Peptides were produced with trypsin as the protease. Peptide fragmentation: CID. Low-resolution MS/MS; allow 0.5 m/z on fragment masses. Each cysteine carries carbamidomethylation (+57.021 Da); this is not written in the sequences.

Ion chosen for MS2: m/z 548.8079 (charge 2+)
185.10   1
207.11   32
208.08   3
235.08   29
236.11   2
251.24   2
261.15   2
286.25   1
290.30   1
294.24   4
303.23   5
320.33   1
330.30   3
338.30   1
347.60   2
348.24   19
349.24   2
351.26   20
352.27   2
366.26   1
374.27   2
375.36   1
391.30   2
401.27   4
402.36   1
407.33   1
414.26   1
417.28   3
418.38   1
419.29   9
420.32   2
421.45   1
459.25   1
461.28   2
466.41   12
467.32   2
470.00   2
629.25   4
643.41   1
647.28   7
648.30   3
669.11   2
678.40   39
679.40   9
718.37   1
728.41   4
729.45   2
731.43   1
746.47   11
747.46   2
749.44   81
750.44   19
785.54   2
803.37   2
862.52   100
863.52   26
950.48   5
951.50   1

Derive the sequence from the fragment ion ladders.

Precursor m/z 548.8079, charge 2+, neutral mass 1095.601 Da.

We read the y series from the C-terminus, starting from water plus a proton (19.018):
y2 294.24: +275.22 = maybe C(+57.02) + D, or F + K/Q, or K/Q + M(+15.99); order not shown
y3 351.26: +57.02 = G
y ion 678.40: +327.14 = an unresolved gap
y ion 749.44: +71.04 = A
y ion 862.52: +113.08 = L/I
The whole peptide (MH+) lies 234.09 above the last y ion, matching maybe A + Y, or F + S, or H + P, or M(+15.99) + S; order not shown

b ions in order from the N-terminus, measured from a proton (1.007):
b2 235.08: +234.07 = maybe A + Y, or F + S, or H + P, or M(+15.99) + S; order not shown
b3 348.24: +113.16 = L/I
b4 419.29: +71.05 = A
b6 647.28: +227.99 = maybe D + L/I, or E + V, or M + P, or N + N; order not shown
b7 746.47: +99.19 = V
b8 803.37: +56.90 = G
b9 950.48: +147.11 = F
Subtract the last b ion from the whole peptide (MH+, less water): 128.12 = K/Q

These singly charged ions give only part of the sequence: [234.07]LA[227.99]VGF(K/Q). L is written for L/I.

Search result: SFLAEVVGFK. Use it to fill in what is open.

SF weighs 234.100, for the gap of 234.07.
EV weighs 228.111, for the gap of 227.99.
The peptide's calculated mass is 1095.596 Da.

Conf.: 0.99
Ion assignments:
* 862.52 = y8+
* 749.44 = y7+
* 678.40 = y6+
* 207.11 = a2+
* 235.08 = b2+
* 863.52 = y8+ isotope
* 351.26 = y3+
* 750.44 = y7+ isotope
* 348.24 = b3+
* 746.47 = b7+
* 419.29 = b4+
* 679.40 = y6+ isotope
* 647.28 = b6+
* 950.48 = b9+
* 629.25 = b6-H2O+
* 728.41 = b7-H2O+
* 294.24 = y2+
* 401.27 = b4-H2O+
* 648.30 = b6+ isotope
* 330.30 = b3-H2O+
* 803.37 = b8+
* 352.27 = y3+ isotope
* 747.46 = b7+ isotope
* 420.32 = b4+ isotope
* 729.45 = b7-H2O+ isotope
* 951.50 = b9+ isotope
* 402.36 = b4-H2O+ isotope